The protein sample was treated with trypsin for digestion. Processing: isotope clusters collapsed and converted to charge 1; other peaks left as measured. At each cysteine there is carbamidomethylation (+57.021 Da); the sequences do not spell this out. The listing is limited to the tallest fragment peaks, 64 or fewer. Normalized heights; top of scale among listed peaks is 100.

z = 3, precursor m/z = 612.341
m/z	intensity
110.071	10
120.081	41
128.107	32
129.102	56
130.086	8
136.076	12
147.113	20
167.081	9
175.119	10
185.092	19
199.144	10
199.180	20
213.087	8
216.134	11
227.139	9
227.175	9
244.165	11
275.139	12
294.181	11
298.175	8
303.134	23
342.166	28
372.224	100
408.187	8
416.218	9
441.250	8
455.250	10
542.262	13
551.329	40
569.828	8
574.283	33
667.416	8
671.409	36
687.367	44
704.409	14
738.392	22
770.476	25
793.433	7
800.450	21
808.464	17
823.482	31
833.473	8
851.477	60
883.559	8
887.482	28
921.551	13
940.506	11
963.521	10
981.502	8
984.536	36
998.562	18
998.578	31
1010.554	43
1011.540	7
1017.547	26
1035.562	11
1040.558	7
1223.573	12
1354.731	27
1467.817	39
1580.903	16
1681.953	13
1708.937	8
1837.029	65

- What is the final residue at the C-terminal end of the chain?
  Lysine (K)

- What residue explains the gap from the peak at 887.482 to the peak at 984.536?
  gap=97.054; residue=proline (P); residue mass=97.053

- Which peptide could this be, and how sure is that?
  FPVHSLGLPSLLSDPGAK, probability 99%

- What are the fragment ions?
  147.113	y1 +K
372.224	y4 +PGA
574.283	y6 +SD
687.367	y7 +L
800.450	y8 +L
887.482	y9 +S
984.536	y10 +P
738.392	b7
851.477	b8 +L
1035.562	b10 +PS
129.102	y1-H2O
130.086	y1-NH3
833.473	b8-H2O
1017.547	b10-H2O
823.482	a8
298.175	internal LPS
110.071	H immonium
120.081	F immonium

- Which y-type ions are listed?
  y1, y4, y6, y7, y8, y9 and y10.

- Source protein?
  ATPase family AAA domain-containing protein At1g05910 isoform X1 (LOC104220859, A0A1U7VYS6, Nicotiana sylvestris), residues 726 to 743 (shared; other genes: 2).

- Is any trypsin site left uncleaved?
  None were missed.